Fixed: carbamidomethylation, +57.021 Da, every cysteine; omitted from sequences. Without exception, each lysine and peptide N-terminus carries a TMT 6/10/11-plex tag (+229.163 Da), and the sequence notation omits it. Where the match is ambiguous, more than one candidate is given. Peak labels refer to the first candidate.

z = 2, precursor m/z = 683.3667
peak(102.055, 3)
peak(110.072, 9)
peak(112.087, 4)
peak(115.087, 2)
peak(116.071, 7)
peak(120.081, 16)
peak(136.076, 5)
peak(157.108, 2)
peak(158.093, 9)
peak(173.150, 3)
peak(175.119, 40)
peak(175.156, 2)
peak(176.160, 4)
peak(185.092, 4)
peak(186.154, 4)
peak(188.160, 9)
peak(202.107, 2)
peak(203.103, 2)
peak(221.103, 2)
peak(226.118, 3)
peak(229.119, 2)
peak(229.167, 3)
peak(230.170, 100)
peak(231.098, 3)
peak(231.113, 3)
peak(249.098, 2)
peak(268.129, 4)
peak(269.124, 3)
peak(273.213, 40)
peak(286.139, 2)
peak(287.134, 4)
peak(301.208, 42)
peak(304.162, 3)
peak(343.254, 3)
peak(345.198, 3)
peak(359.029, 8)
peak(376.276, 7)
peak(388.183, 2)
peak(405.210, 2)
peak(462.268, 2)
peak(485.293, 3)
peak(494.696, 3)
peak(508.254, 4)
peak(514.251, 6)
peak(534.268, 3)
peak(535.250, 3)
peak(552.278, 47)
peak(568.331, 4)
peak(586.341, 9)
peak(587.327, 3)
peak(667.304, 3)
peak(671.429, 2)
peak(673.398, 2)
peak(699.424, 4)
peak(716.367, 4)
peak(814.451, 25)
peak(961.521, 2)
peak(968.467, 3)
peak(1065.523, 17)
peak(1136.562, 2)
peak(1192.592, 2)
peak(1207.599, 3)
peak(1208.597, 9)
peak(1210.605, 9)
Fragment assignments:
102.06 E immonium
112.09 R-NH3 immonium
120.08 F immonium
157.11 y1-H2O+
158.09 y1-NH3+
175.12 y1+
185.09 int(PS)
203.10 int(TE-CO)
229.12 int(LD)
230.17 whole tag
231.10 int(TE)
268.13 int(PST-H2O)
273.21 a1+
286.14 int(PST)
287.13 y2-NH3+
301.21 b1+
304.16 y2+
388.18 y3-NH3+
405.21 y3+
485.29 b3+
514.25 int(PSTLD)
534.27 y4-H2O+
535.25 y4-NH3+
552.28 y4+
568.33 b4-H2O+
586.34 b4+
667.30 y5+
671.43 a5+
699.42 b5+
814.45 b6+
961.52 b7+
968.47 y8+
1065.52 y9+
Best match: APSTLDFTER - 0.99
Precursor mass error: +3.6 ppm
Explained intensity: 77%
Backbone bonds with an ion: 9 of 9
Protein match: Synaptojanin-1 (Synj1, Q8CHC4)
Position in protein: 1565-1574

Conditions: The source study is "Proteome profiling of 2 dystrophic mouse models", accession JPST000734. Organism of origin: Mus musculus. Sample conditions: strain: C57BL/6 background; material: tibialis anterior muscle; health: mixed: healthy and Duchenne muscular dystrophy models; multiplexed genotypes: wild type, mdx, mdx52 (3 mice each); fraction: IEF fraction 39. Protein cleavage by trypsin. Setup: Q Exactive, HCD.